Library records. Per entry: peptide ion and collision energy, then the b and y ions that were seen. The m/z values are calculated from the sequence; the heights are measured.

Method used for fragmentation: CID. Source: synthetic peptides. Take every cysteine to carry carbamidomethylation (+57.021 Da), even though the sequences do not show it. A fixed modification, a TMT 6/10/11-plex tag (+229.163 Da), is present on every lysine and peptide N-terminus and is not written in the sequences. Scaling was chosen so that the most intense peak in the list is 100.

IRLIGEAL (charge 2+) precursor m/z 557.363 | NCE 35
203.139	4	y2
343.254	4	b1
363.265	6	b4++
391.776	8	b5++
456.297	100	b6++
491.816	34	b7++
499.355	3	b2
502.287	18	y5
612.439	2	b3
615.371	1	y6
725.523	4	b4
771.472	7	y7
782.545	3	b5
911.588	10	b6
982.625	6	b7

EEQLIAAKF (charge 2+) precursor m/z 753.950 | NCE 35
359.213	12	b1
446.297	2	y6++
488.255	18	b2
523.344	16	y2
594.381	23	y3
616.314	25	b3
665.418	48	y4
671.411	100	b8++
729.398	33	b4
778.502	27	y5
842.482	36	b5
891.586	16	y6
913.519	22	b6
984.556	15	b7
1019.645	16	y7
1148.688	14	y8

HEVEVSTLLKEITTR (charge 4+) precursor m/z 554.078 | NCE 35
175.119	1	y1
248.639	5	b2++
276.167	1	y2
298.174	15	b3++
362.695	42	b4++
363.899	2	y7+++
367.229	7	b1
377.214	12	y3
401.594	1	y8+++
412.229	31	b5++
435.276	2	y9+++
455.745	11	b6++
464.287	4	y10+++
488.803	66	y6++
490.298	9	y4
496.272	13	b2
497.310	28	y11+++
506.269	8	b7++
532.324	10	b10+++
540.324	19	y12+++
545.345	100	y7++
562.811	2	b8++
575.338	5	b11+++
595.340	9	b3
601.887	21	y8++
613.033	3	b12+++
619.341	20	y5
646.715	2	b13+++
652.411	39	y9++
695.927	89	y10++
724.383	18	b4
745.461	35	y11++
797.982	1	b10++
809.982	34	y12++
823.451	6	b5
859.517	1	y13++
862.503	1	b11++
910.483	2	b6

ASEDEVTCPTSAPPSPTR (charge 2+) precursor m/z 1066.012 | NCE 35
301.207	2	b1
373.219	4	y3
388.239	6	b2
460.251	2	y4
517.282	16	b3
557.304	5	y5
632.309	100	b4
636.306	4	y12++
654.357	89	y6
725.394	17	y7
761.352	52	b5
812.426	13	y8
860.420	42	b6
913.474	4	y9
961.468	22	b7
1010.527	74	y10
1121.498	35	b8
1170.557	33	y11
1218.551	2	b9
1271.605	57	y12
1319.599	7	b10
1370.673	31	y13
1406.631	12	b11
1477.668	38	b12
1499.716	66	y14
1614.743	16	y15
1743.785	4	y16
1758.805	2	b15
1830.817	14	y17
1956.906	5	b17

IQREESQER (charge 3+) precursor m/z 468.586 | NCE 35
175.119	24	y1
260.130	2	y4++
304.162	5	y2
314.211	14	b3++
343.254	17	b1
378.732	11	b4++
389.172	3	y6++
432.220	10	y3
443.253	48	b5++
471.313	6	b2
486.769	8	b6++
519.252	35	y4
531.252	6	y8++
550.799	23	b7++
615.320	100	b8++
648.295	15	y5
777.337	11	y6

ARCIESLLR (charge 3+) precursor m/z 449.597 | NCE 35
175.119	35	y1
201.147	2	y3++
229.158	20	b2++
288.203	10	y2
301.207	10	b1
309.184	12	y5++
365.715	4	b4++
401.287	11	y3
430.237	38	b5++
457.308	6	b2
473.753	58	b6++
488.319	65	y4
523.792	2	y8++
530.295	100	b7++
586.837	68	b8++
617.362	46	y5
730.446	15	y6
859.466	1	b5
890.476	6	y7
946.498	5	b6
1059.582	8	b7

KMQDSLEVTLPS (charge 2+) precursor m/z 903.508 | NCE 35
581.339	2	b6++
645.860	22	b7++
695.394	43	b8++
745.918	100	b9++
802.460	82	b10++
850.987	6	b11++
961.554	6	b4
1389.781	4	b8
1603.913	4	b10

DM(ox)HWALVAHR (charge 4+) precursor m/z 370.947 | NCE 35
156.593	7	y2++
175.119	10	y1
192.111	10	y3++
241.645	10	y4++
284.833	2	y7+++
298.187	5	y5++
312.178	26	y2
315.149	14	b3++
330.519	5	y8+++
333.706	12	y6++
345.197	69	b1
379.531	100	y9+++
383.215	57	y3
408.189	14	b4++
426.746	24	y7++
436.224	2	b9+++
443.708	43	b5++
482.283	14	y4
492.233	5	b2
495.275	2	y8++
500.250	74	b6++
549.784	21	b7++
585.302	2	b8++
595.367	2	y5
629.291	5	b3

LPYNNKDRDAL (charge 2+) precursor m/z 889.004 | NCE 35
343.254	18	b1
474.267	19	y4
589.294	2	y5
603.370	2	b3
652.374	6	b7++
717.413	31	b4
730.425	8	b8++
787.938	100	b9++
823.457	8	b10++
831.456	3	b5
946.552	2	y6
1060.595	3	y7
1174.638	2	y8
1188.714	1	b6
1303.741	26	b7
1337.701	1	y9
1434.754	49	y10